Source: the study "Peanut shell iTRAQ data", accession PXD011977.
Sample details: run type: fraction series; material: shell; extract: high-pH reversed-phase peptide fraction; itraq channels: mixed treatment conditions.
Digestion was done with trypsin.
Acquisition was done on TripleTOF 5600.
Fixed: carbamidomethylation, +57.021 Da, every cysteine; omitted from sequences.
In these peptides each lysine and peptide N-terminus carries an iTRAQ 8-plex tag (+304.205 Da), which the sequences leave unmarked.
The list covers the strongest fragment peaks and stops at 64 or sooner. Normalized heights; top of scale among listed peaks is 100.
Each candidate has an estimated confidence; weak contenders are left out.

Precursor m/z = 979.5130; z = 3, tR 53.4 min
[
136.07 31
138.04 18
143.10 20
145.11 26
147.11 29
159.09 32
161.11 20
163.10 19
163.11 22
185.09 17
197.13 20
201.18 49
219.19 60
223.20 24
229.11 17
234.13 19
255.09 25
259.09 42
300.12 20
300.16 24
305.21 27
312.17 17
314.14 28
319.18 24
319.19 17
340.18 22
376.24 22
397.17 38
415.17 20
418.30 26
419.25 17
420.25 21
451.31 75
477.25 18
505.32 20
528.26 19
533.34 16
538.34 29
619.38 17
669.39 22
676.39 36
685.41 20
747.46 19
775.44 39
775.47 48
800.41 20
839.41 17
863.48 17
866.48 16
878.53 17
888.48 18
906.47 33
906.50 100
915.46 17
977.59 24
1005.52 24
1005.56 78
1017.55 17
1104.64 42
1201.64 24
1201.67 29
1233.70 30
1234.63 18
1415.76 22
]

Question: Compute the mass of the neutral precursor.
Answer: 2935.517 Da, where the mass equals 3 times (m/z − 1.00728).

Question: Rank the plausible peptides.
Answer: LNSGVMVVEPSETLFNDMMSK
Estimated probability: 99%

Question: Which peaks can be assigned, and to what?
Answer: 538.34 [y2]; 669.39 [y3]; 915.46 [y5]; 418.30 [b1]; 619.38 [b3]; 676.39 [b4]; 775.47 [b5]; 906.50 [b6]; 1005.56 [b7]; 1104.64 [b8]; 1233.70 [b9]; 888.48 [b6-H2O]; 747.46 [a5]; 314.14 [internal EPS]; 305.21 [tag ion]

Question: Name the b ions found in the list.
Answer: b1, b3, b4, b5, b6, b7, b8 and b9.